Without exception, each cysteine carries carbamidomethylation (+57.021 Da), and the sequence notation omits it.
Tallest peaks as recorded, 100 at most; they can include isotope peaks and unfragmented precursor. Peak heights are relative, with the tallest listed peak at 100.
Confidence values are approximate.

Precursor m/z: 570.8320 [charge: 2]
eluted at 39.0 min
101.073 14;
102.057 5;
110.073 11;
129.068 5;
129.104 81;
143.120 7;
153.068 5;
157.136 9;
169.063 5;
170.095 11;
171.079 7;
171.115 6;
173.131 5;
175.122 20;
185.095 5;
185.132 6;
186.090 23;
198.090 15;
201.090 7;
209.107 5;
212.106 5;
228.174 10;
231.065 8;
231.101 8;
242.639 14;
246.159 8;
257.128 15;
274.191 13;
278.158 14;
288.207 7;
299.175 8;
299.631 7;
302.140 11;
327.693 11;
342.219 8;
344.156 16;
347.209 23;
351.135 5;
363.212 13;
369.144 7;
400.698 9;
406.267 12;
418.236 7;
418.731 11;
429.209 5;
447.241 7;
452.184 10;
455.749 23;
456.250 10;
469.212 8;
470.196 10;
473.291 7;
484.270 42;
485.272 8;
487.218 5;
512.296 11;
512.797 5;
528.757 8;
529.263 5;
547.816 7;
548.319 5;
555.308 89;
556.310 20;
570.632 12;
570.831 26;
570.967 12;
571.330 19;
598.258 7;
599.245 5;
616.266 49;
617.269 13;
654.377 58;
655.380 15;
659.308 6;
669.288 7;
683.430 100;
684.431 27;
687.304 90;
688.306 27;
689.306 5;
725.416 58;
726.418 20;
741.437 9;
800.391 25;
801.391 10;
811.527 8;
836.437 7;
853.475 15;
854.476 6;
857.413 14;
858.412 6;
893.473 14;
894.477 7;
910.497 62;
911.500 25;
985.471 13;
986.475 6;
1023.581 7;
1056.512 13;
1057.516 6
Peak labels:
175.122  y1
246.159  y2
473.291  y5
683.430  y7
342.219  y7++
811.527  y8
406.267  y8++
231.065  b2
302.140  a3
570.831  p++
571.330  p++ 13C
684.431  y7 13C
Proposed sequence: DDVKPIGLGAR (0.90)
Monoisotopic mass: 1139.6299 Da
Matched intensity: 16%
Bond coverage: 6 of 10
Order not shown by the fragments: P5-I6, G7-G9

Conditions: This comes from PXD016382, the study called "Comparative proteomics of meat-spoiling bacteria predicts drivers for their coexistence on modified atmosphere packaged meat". Sample details: material: bacterial cells; medium: meat simulation medium; time: exponential growth phase. Peptides were generated by digestion with trypsin. Fragmentation was carried out by HCD, with Q Exactive HF-X as the instrument.